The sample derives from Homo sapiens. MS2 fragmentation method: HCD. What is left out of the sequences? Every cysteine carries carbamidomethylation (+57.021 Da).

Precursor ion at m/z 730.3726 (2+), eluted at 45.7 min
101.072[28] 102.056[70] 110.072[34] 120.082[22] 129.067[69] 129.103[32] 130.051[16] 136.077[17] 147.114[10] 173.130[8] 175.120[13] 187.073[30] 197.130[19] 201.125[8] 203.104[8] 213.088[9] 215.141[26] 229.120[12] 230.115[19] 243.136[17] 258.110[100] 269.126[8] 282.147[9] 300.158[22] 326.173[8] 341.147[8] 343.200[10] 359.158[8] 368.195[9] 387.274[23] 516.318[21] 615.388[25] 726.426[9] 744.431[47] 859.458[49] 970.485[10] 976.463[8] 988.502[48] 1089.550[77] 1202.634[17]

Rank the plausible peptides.
AGELTEDEVERVI
Match probability: 99%

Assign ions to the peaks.
387.274: y3+ +RVI
516.318: y4+ +E
615.388: y5+ +V
744.431: y6+ +E
859.458: y7+ +D
988.502: y8+ +E
1089.550: y9+ +T
1202.634: y10+ +L
129.067: b2+ +AG
258.110: b3+ +E
726.426: y6-H2O+
970.485: y8-H2O+
101.072: a2+
230.115: a3+
187.073: GE internal
197.130: LT-H2O internal
201.125: EV-CO internal
215.141: LT internal
229.120: EV internal
243.136: EL internal
282.147: GEL-H2O internal
300.158: GEL internal
102.056: immonium E

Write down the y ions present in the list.
y3, y4, y5, y6, y7, y8, y9 and y10.

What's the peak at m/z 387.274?
mz=387.274; ion=y3+; description=the last 3 residues (RVI), charge 1+

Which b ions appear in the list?
b2 and b3.

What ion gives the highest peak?
That peak, m/z 258.110, is b3+: the first 3 residues (AGE), charge 1+.